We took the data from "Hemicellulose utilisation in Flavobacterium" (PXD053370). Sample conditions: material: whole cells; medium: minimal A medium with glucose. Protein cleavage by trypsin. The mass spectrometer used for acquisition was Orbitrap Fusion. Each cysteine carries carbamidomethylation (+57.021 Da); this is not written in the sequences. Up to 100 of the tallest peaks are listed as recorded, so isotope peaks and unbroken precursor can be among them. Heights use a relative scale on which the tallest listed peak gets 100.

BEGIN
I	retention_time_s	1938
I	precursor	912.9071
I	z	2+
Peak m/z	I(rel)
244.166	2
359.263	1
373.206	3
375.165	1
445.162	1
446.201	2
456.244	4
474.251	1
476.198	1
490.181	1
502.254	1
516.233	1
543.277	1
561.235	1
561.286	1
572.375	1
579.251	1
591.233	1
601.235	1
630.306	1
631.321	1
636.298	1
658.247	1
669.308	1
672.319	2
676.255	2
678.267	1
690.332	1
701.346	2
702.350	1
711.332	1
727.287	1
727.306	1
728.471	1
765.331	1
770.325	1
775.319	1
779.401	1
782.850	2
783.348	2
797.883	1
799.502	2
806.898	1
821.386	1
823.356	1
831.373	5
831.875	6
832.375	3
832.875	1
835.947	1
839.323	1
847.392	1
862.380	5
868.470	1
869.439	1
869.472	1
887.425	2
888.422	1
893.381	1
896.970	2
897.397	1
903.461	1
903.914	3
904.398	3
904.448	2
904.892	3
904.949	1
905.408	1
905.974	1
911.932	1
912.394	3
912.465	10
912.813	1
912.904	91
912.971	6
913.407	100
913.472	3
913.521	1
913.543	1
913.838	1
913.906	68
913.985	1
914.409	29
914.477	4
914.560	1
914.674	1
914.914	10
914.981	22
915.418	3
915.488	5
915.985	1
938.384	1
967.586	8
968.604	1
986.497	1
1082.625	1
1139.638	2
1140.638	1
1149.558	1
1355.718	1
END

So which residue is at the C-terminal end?
That is lysine (K).

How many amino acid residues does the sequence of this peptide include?
It contains 15 residues.

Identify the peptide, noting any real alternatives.
  YPNADDYVWAQEEPK (0.99)

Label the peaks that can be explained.
* 913.407 = prec 2+ iso1
* 912.904 = prec 2+
* 831.875 = y14 2+ iso1
* 831.373 = y14 2+
* 904.398 = prec-NH3 2+
* 373.206 = y3
* 903.914 = prec-H2O 2+
* 904.892 = prec-NH3 2+ iso1
* 832.375 = y14 2+ iso2
* 887.425 = y7
* 782.850 = y13 2+
* 446.201 = b4
* 701.346 = y6
* 244.166 = y2
* 676.255 = b6
* 783.348 = y13 2+ iso1
* 938.384 = b8
* 888.422 = y7 iso1
* 375.165 = b3
* 630.306 = y5
* 502.254 = y4
* 832.875 = y14 2+ iso3
* 839.323 = b7
* 1149.558 = y9
* 702.350 = y6 iso1
* 658.247 = b6-H2O
* 561.235 = b5
* 986.497 = y8

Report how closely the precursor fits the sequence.
The mass error is -0.3 ppm, as the calculated m/z is 912.9074.

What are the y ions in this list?
y2, y3, y4, y5, y6, y7, y8, y9, y13 and y14.

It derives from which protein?
oxoglutarate dehydrogenase (succinyl-transferring) (NU08_0831, A0A444W2E9, Flavobacterium anhuiense), residues 857 to 871 (other genes whose proteins hold it: 1).

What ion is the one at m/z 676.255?
The peak at m/z 676.255 is the ion b6, which here means the first 6 residues (YPNADD), charge 1+.